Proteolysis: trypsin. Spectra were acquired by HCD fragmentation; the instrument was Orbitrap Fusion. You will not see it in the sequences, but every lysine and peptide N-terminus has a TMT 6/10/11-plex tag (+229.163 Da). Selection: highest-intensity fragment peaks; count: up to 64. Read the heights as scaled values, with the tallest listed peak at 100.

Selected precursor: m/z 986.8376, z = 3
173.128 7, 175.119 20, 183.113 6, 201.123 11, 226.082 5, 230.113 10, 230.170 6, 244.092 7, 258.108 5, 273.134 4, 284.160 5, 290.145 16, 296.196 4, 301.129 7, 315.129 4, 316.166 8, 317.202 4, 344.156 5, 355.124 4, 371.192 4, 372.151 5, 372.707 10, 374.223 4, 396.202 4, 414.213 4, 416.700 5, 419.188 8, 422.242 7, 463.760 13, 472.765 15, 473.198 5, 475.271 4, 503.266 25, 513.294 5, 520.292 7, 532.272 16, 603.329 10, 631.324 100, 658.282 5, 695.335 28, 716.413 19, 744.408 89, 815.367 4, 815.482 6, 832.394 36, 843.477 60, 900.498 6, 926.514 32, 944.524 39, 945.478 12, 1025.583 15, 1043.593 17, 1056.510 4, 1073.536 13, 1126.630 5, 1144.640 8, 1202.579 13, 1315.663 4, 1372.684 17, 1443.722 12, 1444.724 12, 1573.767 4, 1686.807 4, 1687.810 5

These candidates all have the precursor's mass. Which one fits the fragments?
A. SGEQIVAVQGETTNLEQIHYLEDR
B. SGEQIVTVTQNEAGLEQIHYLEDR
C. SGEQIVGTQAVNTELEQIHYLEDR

B, namely SGEQIVTVTQNEAGLEQIHYLEDR. Matched b and y ion counts: 17 for A, 23 for B and 19 for C.

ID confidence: confident, 99%
Fragment ions: 175.12 y1; 290.15 y2; 419.19 y3; 532.27 y4; 695.34 y5; 832.39 y6; 416.70 y6++; 945.48 y7; 1073.54 y8; 1202.58 y9; 1315.66 y10; 1372.68 y11; 1443.72 y12; 1686.81 y14; 317.20 b1; 374.22 b2; 503.27 b3; 631.32 b4; 744.41 b5; 843.48 b6; 944.52 b7; 1043.59 b8; 1144.64 b9; 815.37 y6-NH3; 1056.51 y8-NH3; 926.51 b7-H2O; 1025.58 b8-H2O; 1126.63 b9-H2O; 475.27 a3; 603.33 a4; 716.41 a5; 815.48 a6; 173.13 VT-CO internal; 183.11 VT-H2O internal; 201.12 VT internal; 226.08 NE-H2O internal; 230.11 TQ internal; 244.09 NE internal; 258.11 EQ internal; 273.13 HY-CO internal; 301.13 HY internal; 315.13 GEQ internal; 344.16 TQN internal; 371.19 EQI internal; 372.15 QNE internal; 414.21 IHY internal; 473.20 TQNE internal; 230.17 cleaved tag; 1444.72 y12 iso1; 1687.81 y14 iso1